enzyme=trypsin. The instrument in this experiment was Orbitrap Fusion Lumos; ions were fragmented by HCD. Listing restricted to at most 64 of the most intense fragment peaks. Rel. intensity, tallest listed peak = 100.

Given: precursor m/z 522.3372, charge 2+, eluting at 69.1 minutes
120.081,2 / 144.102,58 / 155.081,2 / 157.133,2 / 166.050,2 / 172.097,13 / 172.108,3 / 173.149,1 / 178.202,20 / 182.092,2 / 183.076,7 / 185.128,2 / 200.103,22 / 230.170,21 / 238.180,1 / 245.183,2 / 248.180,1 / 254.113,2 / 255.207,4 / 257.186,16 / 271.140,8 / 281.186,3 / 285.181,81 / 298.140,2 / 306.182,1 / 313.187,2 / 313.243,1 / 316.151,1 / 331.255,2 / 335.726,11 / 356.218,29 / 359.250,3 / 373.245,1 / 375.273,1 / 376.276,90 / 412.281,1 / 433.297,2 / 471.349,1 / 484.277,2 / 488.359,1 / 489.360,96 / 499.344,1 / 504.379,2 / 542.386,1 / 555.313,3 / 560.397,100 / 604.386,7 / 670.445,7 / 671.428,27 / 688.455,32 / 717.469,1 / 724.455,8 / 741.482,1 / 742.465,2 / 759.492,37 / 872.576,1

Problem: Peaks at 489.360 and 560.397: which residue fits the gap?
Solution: Gap of 71.037 observed, consistent with residue mass 71.037 for alanine (A).

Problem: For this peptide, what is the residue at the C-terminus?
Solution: Lysine (K).

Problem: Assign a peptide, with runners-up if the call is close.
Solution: LLEQALK(tmt) - 0.90

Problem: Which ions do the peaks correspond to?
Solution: {"int. AL-CO": 157.133, "int. QA-CO": 172.108, "int. AL": 185.128, "int. QA": 200.103, "tag ion": 230.170, "int. QAL": 313.187, "b3": 356.218, "y1-NH3": 359.250, "y1": 376.276, "y2-H2O": 471.349, "b4": 484.277, "y2": 489.360, "y3-H2O": 542.386, "b5": 555.313, "y3": 560.397, "y4-H2O": 670.445, "y4-NH3": 671.428, "y4": 688.455}

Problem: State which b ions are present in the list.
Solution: b3, b4 and b5.

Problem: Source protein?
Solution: DnaJ homolog subfamily C member 2 (Dnajc2, P54103), residues 561 to 567.

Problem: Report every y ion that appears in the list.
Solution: y1, y2, y3 and y4.

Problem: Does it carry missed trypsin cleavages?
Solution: No, none.